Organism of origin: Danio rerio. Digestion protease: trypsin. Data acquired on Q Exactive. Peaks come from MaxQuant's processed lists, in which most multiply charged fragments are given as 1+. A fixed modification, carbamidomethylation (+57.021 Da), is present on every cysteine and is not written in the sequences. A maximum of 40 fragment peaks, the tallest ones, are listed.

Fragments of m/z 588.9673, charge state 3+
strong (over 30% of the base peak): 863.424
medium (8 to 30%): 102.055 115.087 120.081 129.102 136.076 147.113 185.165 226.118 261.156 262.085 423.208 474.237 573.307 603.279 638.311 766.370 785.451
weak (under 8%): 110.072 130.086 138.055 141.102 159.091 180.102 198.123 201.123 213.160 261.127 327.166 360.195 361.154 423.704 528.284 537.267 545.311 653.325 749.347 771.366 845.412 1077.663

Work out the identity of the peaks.
imm E (102.055), imm F (120.081), y1-H2O (129.102), y1-NH3 (130.086), y1 (147.113), a2 (185.165), internal-PQ-CO (198.123), internal-SL (201.123), b2 (213.160), internal-PQ (226.118), internal-IM[Oxidation] (261.127), y2 (261.156), internal-M[Oxidation]N (262.085), internal-PQT (327.166), b3 (360.195), internal-M[Oxidation]NV (361.154), y7-H2O^2+ (423.208), y7-NH3^2+ (423.704), b4 (474.237), y4 (537.267), a5 (545.311), b5 (573.307), internal-PQTFE (603.279), y5 (638.311), y6-NH3 (749.347), y6 (766.370), b7-H2O (771.366), y7-H2O (845.412), y7 (863.424)

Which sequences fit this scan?
VIM[Oxidation]NVESLPQTFENK (confidence 99%)

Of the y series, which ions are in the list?
y1, y2, y4, y5, y6 and y7.